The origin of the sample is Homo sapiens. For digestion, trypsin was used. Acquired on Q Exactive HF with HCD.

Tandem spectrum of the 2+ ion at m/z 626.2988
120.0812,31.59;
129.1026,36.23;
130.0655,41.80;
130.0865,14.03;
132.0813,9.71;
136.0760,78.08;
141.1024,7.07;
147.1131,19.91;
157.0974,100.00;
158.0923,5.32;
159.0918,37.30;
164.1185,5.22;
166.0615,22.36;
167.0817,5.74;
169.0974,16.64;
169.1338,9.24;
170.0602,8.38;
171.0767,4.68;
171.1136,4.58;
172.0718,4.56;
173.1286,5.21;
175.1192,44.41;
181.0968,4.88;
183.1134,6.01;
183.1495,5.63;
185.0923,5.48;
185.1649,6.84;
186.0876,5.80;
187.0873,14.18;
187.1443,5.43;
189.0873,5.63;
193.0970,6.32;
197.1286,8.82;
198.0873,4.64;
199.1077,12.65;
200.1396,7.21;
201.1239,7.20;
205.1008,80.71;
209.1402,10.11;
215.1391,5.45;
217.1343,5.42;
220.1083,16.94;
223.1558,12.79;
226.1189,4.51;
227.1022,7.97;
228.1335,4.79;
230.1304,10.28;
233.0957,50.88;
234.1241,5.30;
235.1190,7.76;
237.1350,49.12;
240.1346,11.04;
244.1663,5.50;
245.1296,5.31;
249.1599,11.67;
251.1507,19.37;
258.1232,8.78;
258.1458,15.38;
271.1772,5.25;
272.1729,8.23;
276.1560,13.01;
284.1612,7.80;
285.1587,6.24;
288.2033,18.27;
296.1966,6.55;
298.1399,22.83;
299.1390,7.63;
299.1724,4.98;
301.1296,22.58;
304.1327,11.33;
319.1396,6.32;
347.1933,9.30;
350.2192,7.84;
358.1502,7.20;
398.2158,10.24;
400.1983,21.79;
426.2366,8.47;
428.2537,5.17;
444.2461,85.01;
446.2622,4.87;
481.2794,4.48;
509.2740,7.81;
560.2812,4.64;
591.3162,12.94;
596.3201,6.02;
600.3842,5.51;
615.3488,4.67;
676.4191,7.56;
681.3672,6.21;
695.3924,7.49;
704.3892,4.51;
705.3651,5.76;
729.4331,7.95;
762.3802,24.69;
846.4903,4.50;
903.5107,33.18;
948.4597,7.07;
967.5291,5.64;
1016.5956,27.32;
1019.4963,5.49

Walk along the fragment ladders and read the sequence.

The uncharged mass of the precursor at m/z 626.2988 (2+) is 1250.583 Da.

The y ions, taken from the C-terminus, build up from water plus a proton (19.018):
y1 147.1131: +128.0953 = K
y2 276.1560: +129.0429 = E
y3 347.1933: +71.0373 = A
y4 444.2461: +97.0528 = P
y5 591.3162: +147.0701 = F
y6 705.3651: +114.0489 = N
y7 762.3802: +57.0151 = G
y8 948.4597: +186.0795 = W
y9 1019.4963: +71.0366 = A
Interval from the last y ion to the full peptide (MH+): 232.09 = possibly M + T

From the N-terminus, the b series, with one proton (1.007) as its origin:
b2 233.0957: +232.0884 = possibly M + T
b3 304.1327: +71.0370 = A

Sequence with mass gaps: <232.0884>AWGNFPAEK.

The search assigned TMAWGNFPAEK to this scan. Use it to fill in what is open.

232.0884 = TM (calculated 232.088)
Total: 1250.575 Da calculated, 1250.583 Da from the precursor.

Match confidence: 99%
Annotated peaks:
147.1131 → y1
276.1560 → y2
347.1933 → y3
444.2461 → y4
591.3162 → y5
705.3651 → y6
762.3802 → y7
948.4597 → y8
1019.4963 → y9
233.0957 → b2
304.1327 → b3
129.1026 → y1-H2O
130.0865 → y1-NH3
258.1458 → y2-H2O
426.2366 → y4-H2O
205.1008 → a2
298.1399 → internal PAE
319.1396 → internal GNF
358.1502 → internal WGN
120.0812 → imm(F)
159.0918 → imm(W)
Likely interfering peptide: VHIGQVIMSIR (2+, m/z 626.86): y1 175.1192, b2 237.1350, y2 288.2033, b3 350.2192, y7 846.4903, y8 903.5107, y9 1016.5956